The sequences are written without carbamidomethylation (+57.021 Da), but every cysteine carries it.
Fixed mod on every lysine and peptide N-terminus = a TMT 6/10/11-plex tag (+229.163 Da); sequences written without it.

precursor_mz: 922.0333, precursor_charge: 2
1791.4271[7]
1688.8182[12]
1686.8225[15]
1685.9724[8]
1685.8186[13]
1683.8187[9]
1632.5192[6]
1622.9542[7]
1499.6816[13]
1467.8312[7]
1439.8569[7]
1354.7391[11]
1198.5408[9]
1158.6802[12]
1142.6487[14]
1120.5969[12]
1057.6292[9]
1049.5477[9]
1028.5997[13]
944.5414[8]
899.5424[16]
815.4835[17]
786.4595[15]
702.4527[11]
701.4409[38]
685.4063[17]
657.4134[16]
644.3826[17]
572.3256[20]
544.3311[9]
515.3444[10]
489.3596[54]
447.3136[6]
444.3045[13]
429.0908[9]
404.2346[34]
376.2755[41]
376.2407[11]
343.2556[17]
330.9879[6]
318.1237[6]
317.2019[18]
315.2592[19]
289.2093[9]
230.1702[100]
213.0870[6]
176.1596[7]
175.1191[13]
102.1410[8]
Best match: SSPAITLENPDIK
Assignment confidence: 99%
Modifications: only the fixed ones; Elemental formula: C76[13C]8H141N17[15N]2O26; Theoretical neutral mass: 1842.0504 Da; Intensity explained: 60%; Backbone bonds with an ion: 10 of 12; Protein match: NADH-cytochrome b5 reductase 3 (Cyb5r3, P20070); Residues: 30-42; Species: Rattus norvegicus; Measured neutral mass: 1842.052 Da; Stretches of unproven order: P3-A4, P10-D11
Labelled peaks:
y1: 376.2755
y2: 489.3596
y4: 701.4409
y5: 815.4835
y6: 944.5414
y7: 1057.6292
y11: 1439.8569
b1: 317.2019
b2: 404.2346
b4: 572.3256
b5: 685.4063
b6: 786.4595
b7: 899.5424
b8: 1028.5997
a1: 289.2093
a2: 376.2407
a4: 544.3311
a5: 657.4134
internal PD: 213.0870
whole tag: 230.1702

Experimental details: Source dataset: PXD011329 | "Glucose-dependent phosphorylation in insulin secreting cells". Sampled organism(s): Rattus norvegicus. The sample: strain: INS-1E; material: cell lysate; medium: Krebs-Ringer bicarbonate HEPES buffer; multiplexed conditions: high glucose 16.7 mM and low glucose 2.5 mM at 5, 30 and 60 min. Protein digestion was performed with trypsin. Measured on LTQ Orbitrap Elite.